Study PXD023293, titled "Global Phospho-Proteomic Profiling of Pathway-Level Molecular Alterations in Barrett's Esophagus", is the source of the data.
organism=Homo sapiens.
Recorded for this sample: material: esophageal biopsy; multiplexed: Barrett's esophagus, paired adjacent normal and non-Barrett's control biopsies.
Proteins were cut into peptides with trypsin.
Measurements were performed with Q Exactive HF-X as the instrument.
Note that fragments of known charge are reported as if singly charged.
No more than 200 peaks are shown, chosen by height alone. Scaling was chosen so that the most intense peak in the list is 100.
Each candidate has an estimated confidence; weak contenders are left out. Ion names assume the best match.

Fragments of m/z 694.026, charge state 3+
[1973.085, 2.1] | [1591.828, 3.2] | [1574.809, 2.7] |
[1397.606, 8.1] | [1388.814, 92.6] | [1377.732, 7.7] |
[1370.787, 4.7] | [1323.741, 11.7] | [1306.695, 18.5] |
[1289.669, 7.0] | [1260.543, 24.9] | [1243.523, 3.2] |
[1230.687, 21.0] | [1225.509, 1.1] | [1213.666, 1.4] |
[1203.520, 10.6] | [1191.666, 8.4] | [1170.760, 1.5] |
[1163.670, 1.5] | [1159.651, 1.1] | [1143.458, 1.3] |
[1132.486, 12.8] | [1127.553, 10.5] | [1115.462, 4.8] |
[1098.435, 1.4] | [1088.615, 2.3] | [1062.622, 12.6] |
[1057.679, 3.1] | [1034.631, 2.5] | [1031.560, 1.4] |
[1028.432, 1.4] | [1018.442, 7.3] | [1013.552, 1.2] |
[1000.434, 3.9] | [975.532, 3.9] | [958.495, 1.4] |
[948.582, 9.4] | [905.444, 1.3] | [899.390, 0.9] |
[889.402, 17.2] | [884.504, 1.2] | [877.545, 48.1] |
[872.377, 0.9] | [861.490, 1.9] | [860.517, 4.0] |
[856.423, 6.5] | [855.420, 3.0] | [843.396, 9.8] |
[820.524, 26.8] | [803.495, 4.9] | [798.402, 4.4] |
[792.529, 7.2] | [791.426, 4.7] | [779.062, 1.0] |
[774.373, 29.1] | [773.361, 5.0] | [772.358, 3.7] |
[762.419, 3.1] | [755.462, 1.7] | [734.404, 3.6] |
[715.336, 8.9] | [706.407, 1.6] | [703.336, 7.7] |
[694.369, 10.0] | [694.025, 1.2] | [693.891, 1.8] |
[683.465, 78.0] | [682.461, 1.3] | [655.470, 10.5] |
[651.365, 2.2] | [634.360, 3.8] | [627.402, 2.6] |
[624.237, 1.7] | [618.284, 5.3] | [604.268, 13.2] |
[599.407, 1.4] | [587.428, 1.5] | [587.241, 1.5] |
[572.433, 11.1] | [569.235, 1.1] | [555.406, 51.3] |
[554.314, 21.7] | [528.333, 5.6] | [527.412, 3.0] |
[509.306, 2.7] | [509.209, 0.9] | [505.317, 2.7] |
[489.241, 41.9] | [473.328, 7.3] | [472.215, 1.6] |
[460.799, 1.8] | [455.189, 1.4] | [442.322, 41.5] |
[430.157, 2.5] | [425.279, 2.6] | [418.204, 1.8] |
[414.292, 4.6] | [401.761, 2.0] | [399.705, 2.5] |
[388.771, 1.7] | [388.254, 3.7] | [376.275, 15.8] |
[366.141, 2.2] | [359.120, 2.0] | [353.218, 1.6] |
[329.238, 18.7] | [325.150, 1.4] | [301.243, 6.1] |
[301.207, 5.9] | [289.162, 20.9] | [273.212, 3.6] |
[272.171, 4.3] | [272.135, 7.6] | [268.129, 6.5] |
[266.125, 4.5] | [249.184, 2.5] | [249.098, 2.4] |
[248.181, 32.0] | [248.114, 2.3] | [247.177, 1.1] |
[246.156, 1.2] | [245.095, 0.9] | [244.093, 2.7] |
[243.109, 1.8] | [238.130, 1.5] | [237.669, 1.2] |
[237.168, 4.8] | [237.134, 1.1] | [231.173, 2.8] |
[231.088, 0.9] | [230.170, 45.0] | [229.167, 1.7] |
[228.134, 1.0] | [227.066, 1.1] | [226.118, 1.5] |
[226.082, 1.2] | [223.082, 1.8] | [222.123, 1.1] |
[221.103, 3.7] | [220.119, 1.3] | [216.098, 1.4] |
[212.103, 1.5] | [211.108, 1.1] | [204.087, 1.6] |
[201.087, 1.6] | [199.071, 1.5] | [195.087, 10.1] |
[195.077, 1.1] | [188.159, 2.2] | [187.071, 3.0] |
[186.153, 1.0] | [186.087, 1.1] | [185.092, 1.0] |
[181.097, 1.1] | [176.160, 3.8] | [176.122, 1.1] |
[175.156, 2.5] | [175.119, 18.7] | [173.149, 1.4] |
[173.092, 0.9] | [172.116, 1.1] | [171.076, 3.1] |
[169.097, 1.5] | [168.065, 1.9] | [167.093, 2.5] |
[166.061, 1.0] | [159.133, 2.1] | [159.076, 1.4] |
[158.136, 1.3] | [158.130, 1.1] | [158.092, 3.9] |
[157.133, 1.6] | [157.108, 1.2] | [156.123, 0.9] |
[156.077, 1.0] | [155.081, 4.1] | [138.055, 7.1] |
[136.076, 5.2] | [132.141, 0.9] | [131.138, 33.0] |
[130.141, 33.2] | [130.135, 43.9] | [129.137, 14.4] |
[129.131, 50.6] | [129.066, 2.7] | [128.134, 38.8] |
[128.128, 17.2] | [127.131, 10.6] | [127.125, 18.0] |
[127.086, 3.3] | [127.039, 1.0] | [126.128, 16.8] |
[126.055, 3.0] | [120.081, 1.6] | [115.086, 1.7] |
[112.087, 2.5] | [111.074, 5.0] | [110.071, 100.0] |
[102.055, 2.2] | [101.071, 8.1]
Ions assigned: [(110.07, "immonium H"), (683.47, "b4"), (555.41, "b3"), (129.13, "reporter"), (877.55, "b6"), (230.17, "tag ion"), (130.14, "reporter"), (489.24, "y4"), (442.32, "b2"), (128.13, "reporter"), (130.14, "reporter"), (131.14, "reporter"), (774.37, "y7"), (820.52, "b5"), (1260.54, "y12"), (289.16, "y2"), (175.12, "y1"), (329.24, "b1"), (1306.70, "b10"), (127.13, "reporter"), (128.13, "reporter"), (889.40, "y8"), (126.13, "reporter"), (129.14, "reporter"), (604.27, "y5"), (1132.49, "y10"), (1062.62, "b8"), (127.13, "reporter"), (1203.52, "y11"), (655.47, "a4"), (195.09, "internal HG"), (948.58, "b7"), (1191.67, "b9"), (1397.61, "y13"), (101.07, "immonium Q"), (703.34, "y6"), (1377.73, "b11"), (272.14, "y2-NH3"), (1018.44, "y9"), (792.53, "a5"), (1289.67, "b10-NH3"), (301.24, "a1"), (111.07, "immonium H M+1"), (803.50, "b5-NH3"), (1115.46, "y10-NH3"), (266.13, "internal QH"), (860.52, "b6-NH3"), (158.09, "y1-NH3"), (1000.43, "y9-H2O"), (1591.83, "b13"), (1243.52, "y12-NH3"), (187.07, "internal DA"), (527.41, "a3"), (231.17, "tag ion M+1"), (244.09, "internal NE"), (129.07, "internal GA"), (1574.81, "b13-NH3"), (167.09, "internal HG-CO"), (1034.63, "a8"), (430.16, "internal ANED"), (112.09, "immonium R-NH3"), (102.06, "immonium E"), (359.12, "internal NED"), (401.76, "b5-H2O(2+)"), (243.11, "internal GAN"), (418.20, "y3"), (472.22, "y4-NH3"), (201.09, "internal AE"), (1163.67, "a9"), (587.24, "y5-NH3"), (238.13, "internal QH-CO"), (216.10, "internal NE-CO"), (159.08, "internal DA-CO"), (694.03, "precursor(3+)"), (157.11, "y1-H2O"), (226.08, "internal NE-H2O"), (186.09, "internal AN"), (176.12, "y1 M+1"), (245.10, "internal NE M+1"), (132.14, "reporter M+1"), (872.38, "y8-NH3"), (173.09, "internal AE-CO")]
Assignment: [+229.1629]-VLLQHGANEDAVDAENR 99%
Modifications: a TMT 6/10/11-plex tag on the N-terminus; Calculated monoisotopic mass: 2079.0548 Da; Explained intensity: 69%; Cleavages seen: 16 of 16; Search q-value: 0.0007; Source protein: Ankyrin repeat domain-containing protein 35 (ANKRD35, Q8N283); Taxon: Homo sapiens; Measured neutral mass: 2079.056 Da; Order not fixed by the main ion series: none